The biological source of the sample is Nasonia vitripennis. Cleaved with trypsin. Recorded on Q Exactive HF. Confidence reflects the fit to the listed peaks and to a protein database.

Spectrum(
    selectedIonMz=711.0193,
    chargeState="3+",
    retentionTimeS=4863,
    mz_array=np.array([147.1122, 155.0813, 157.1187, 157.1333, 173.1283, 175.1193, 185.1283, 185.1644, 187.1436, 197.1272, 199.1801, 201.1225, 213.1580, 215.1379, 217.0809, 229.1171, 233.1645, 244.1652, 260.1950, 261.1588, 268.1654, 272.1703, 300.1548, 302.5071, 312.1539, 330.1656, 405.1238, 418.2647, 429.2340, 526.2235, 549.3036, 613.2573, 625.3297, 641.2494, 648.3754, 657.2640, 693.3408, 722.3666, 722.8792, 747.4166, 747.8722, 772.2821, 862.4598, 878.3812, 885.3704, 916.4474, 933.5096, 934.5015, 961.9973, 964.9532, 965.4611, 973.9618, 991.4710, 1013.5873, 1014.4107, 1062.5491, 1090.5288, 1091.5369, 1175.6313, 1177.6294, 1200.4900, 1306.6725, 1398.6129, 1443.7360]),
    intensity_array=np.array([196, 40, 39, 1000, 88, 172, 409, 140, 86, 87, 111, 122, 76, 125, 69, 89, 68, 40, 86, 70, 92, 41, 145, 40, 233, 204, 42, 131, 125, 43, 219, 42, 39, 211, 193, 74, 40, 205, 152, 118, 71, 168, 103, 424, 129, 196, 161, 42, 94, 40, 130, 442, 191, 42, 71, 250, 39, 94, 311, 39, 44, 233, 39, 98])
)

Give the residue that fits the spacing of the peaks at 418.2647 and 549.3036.
The gap amounts to 131.0389; the matching residue is methionine (M) at residue mass 131.0405.

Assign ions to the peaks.
y1 147.1122
a2 157.1333
b2 185.1283
TL-CO internal 187.1436
TL-H2O internal 197.1272
y4-NH3^2+ 201.1225
TL internal 215.1379
LD internal 229.1171
y2 260.1950
b3 300.1548
DSSD internal 405.1238
y4 418.2647
y5 549.3036
y6 648.3754
y13^2+ 722.3666
y8 862.4598
y17^2+ 916.4474
y9 933.5096
y18-H2O^2+ 964.9532
y18^2+ 973.9618
y10 1062.5491
y11 1175.6313
y12 1306.6725
y13 1443.7360

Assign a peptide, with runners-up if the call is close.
{"ALDSSDVHMIEADVVMGTLK": 0.99}

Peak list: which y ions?
y1, y2, y4, y5, y6, y8, y9, y10, y11, y12, y13, y17 and y18.